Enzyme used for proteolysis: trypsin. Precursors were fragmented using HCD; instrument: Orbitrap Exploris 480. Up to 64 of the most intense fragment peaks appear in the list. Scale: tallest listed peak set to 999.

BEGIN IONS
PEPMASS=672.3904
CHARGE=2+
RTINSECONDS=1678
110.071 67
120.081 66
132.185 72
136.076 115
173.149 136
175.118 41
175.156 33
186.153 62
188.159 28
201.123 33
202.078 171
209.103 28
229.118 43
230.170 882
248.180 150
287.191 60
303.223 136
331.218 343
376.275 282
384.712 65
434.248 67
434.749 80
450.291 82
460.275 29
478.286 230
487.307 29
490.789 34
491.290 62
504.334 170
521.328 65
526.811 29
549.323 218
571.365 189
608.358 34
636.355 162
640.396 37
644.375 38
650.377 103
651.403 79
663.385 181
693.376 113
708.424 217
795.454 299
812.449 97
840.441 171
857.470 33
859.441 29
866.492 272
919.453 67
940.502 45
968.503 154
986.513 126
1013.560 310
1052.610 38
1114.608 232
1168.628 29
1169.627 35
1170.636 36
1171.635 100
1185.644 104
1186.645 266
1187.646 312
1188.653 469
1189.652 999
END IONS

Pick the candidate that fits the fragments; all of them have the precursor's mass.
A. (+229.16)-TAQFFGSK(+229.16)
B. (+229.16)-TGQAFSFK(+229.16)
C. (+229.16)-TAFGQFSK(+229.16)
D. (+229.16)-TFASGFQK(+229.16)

Choose D, (+229.16)-TFASGFQK(+229.16). Number of matched b and y ions: 4 for A, 4 for B, 6 for C and 14 for D.

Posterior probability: 99%
Marked peaks: cleaved tag (230.170); b1 (331.218); y7 (1013.560); y5 (795.454); y1 (376.275); y6 (866.492); b2 (478.286); b3 (549.323); y4 (708.424); prec-H2O++ (663.385); b6 (840.441); y2 (504.334); b4 (636.355); b7 (968.503); a1 (303.223); b5 (693.376); a6 (812.449); a2 (450.291); y3 (651.403); imm F (120.081); a3 (521.328); a7 (940.502); a4 (608.358); b2-H2O (460.275); y2-NH3 (487.307)